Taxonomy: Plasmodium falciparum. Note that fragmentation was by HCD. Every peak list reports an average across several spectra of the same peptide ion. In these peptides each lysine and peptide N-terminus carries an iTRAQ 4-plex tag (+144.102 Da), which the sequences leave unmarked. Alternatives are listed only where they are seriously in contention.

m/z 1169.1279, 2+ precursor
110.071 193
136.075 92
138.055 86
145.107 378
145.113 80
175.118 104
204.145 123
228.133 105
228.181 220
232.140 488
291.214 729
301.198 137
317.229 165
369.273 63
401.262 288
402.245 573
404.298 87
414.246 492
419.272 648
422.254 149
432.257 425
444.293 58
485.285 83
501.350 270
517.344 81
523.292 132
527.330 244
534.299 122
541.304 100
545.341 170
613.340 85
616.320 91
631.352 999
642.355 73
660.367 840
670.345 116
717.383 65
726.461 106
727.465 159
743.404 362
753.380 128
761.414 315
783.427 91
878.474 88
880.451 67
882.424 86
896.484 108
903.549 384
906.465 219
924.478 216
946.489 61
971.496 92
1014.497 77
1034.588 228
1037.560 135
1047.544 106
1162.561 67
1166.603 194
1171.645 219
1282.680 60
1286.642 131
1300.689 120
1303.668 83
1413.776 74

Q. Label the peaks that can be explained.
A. y_1 = 291.214; y_2 = 419.272; y_3 = 534.299; y_4 = 631.352; y_5 = 903.549; y_6 = 1034.588; y_7 = 1171.645; y_8 = 1300.689; y_9 = 1413.776; b_1 = 232.140; b_3 = 432.257; b_4 = 545.341; b_5 = 660.367; b_6 = 761.414; b_7 = 924.478; b_8 = 1037.560; b_9 = 1166.603; b_10 = 1303.668; y_2-H2O = 401.262; y_2-NH3 = 402.245; y_4-H2O = 613.340; y_8-H2O = 1282.680; b_3-H2O = 414.246; b_4-H2O = 527.330; b_5-H2O = 642.355; b_6-H2O = 743.404; b_7-H2O = 906.465; a_1 = 204.145; a_2 = 317.229; a_4 = 517.344; a_7 = 896.484; int KPD = 485.285; int HMK = 541.304; int MKPD = 616.320; int EHMK = 670.345; imm H = 110.071; imm Y = 136.075; tag ion = 145.107

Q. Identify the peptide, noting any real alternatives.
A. SISLDTYIEHMKPDQK
Confidence: 99%
Alternatives: -